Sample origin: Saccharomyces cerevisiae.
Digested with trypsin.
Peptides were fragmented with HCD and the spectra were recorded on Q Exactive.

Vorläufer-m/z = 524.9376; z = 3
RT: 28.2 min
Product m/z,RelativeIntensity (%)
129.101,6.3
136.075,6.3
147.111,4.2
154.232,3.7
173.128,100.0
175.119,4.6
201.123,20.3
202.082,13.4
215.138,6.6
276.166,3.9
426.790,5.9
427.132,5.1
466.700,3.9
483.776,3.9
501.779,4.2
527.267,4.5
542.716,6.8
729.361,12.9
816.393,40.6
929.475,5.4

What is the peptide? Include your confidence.
SIELSNISTTNHTR
Probability correct: 99%
Other possibilities: none close

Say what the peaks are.
173.13 → a2
175.12 → y1
201.12 → b2
202.08 → SN internal
276.17 → y2
527.27 → y4
729.36 → y6
816.39 → y7
929.48 → y8

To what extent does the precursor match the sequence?
Since the calculated m/z is 524.9374, the error works out to +0.4 ppm.

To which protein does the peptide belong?
Uncharacterized protein YGL041W-A, mitochondrial (YGL041W-A, P0C5N3), residues 15 to 28.

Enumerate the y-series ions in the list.
y1, y2, y4, y6, y7 and y8.

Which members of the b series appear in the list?
b2.